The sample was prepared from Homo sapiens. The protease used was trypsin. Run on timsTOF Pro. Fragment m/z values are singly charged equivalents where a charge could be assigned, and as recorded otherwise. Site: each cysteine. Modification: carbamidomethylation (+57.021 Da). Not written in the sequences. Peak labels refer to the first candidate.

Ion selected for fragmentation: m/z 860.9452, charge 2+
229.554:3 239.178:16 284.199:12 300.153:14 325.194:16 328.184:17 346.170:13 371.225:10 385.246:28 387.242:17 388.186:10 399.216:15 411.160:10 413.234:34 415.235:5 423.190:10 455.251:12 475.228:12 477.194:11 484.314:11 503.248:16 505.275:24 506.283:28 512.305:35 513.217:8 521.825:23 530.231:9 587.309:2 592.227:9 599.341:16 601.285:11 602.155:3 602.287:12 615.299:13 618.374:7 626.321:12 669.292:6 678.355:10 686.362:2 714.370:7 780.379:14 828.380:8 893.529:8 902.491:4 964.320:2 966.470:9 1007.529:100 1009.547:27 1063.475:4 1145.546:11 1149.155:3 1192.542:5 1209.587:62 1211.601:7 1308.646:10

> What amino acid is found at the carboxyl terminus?
That is lysine (K).

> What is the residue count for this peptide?
15 residues in total.

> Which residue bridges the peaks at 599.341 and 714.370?
The interval measures 115.029 and matches aspartate (D), residue mass 115.027.

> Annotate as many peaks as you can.
505.28 = y4+, 618.37 = y5+, 1007.53 = y8+, 1209.59 = y10+, 1308.65 = y11+, 300.15 = b3+, 413.23 = b4+, 512.31 = b5+, 599.34 = b6+, 714.37 = b7+, 1192.54 = y10-NH3+, 385.25 = a4+, 484.31 = a5+, 328.18 = internal DLV, 503.25 = internal PEYI

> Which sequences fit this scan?
ALDLVSDPEYINLMK [99%]

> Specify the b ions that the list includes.
b3, b4, b5, b6 and b7.